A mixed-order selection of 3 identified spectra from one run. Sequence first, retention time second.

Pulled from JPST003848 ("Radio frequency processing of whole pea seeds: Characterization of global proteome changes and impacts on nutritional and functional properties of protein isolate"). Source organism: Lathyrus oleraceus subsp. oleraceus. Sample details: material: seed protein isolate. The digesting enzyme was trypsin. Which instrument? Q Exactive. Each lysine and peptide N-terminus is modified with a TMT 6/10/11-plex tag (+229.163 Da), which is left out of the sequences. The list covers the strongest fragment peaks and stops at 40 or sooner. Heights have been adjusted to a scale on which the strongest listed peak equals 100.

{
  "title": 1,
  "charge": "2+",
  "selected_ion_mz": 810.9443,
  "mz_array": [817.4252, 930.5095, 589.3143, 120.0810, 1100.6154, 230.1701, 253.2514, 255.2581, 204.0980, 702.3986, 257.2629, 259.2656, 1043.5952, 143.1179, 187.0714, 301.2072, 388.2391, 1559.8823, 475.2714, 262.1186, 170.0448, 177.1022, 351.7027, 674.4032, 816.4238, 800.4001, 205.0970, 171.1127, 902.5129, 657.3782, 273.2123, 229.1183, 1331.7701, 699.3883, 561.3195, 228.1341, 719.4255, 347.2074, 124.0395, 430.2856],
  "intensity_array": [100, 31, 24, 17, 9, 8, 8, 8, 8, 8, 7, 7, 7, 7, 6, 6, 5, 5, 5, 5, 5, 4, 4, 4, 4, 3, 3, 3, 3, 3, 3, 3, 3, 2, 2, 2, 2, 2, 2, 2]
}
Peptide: ASSNLDLLGFGINA
Probability: 99%
Not ruled out: none close
Peak identities: 817.4252 = b6; 930.5095 = b7; 589.3143 = b4; 120.0810 = imm(F); 1100.6154 = b9; 230.1701 = intact tag; 204.0980 = y2; 702.3986 = b5; 1043.5952 = b8; 143.1179 = internal-LG-CO; 187.0714 = y2-NH3; 301.2072 = b1; 388.2391 = b2; 475.2714 = b3; 262.1186 = internal-GFG; 177.1022 = internal-GF-CO; 674.4032 = a5; 800.4001 = b6-NH3; 205.0970 = internal-GF; 171.1127 = internal-LG; 902.5129 = a7; 273.2123 = a1; 229.1183 = internal-LD; 561.3195 = a4; 228.1341 = internal-NL
Retention time: 87.2 min

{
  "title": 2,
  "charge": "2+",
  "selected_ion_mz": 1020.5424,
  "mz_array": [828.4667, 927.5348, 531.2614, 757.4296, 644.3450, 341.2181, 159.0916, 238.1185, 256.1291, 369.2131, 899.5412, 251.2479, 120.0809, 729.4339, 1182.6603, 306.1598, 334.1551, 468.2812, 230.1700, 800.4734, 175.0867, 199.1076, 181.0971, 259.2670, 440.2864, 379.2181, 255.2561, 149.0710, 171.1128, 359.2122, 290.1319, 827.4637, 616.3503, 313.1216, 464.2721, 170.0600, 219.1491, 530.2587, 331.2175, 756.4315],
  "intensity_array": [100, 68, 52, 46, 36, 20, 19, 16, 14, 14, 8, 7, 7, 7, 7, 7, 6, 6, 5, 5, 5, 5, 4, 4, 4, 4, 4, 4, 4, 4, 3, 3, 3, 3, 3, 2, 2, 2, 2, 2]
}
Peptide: EGDIIAVPTGIVFWMY
Probability: 99%
Not ruled out: none close
Peak identities: 828.4667 = b6; 927.5348 = b7; 531.2614 = b3; 757.4296 = b5; 644.3450 = b4; 159.0916 = imm(W); 238.1185 = internal-PTG-H2O; 256.1291 = internal-PTG; 369.2131 = internal-AVPT; 899.5412 = a7; 120.0809 = imm(F); 729.4339 = a5; 1182.6603 = b10; 306.1598 = internal-FW-CO; 334.1551 = internal-FW; 468.2812 = internal-PTGIV; 230.1700 = intact tag; 800.4734 = a6; 199.1076 = internal-PT; 181.0971 = internal-PT-H2O; 171.1128 = internal-AV; 359.2122 = b1; 616.3503 = a4; 313.1216 = y2; 331.2175 = a1
Retention time: 111.0 min

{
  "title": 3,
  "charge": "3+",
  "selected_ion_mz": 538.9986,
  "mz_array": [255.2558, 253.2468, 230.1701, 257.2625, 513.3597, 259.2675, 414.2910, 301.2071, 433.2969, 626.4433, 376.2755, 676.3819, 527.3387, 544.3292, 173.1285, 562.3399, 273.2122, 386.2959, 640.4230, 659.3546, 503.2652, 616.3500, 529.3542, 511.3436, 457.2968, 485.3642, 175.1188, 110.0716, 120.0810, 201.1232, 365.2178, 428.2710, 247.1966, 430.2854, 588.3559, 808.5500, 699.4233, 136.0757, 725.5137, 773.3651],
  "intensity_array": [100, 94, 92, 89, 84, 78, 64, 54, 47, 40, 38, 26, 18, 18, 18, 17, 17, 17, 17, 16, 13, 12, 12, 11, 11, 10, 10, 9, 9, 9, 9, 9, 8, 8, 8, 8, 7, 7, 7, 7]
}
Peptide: ALVIVVDGGT[Formyl]GK
Probability: 90%
Not ruled out: none close
Peak identities: 230.1701 = intact tag; 513.3597 = b3; 414.2910 = b2; 301.2071 = b1; 433.2969 = y2; 626.4433 = b4; 376.2755 = y1; 676.3819 = y5; 544.3292 = y3-H2O; 562.3399 = y3; 273.2122 = a1; 386.2959 = a2; 659.3546 = y5-NH3; 485.3642 = a3; 725.5137 = b5
Retention time: 59.1 min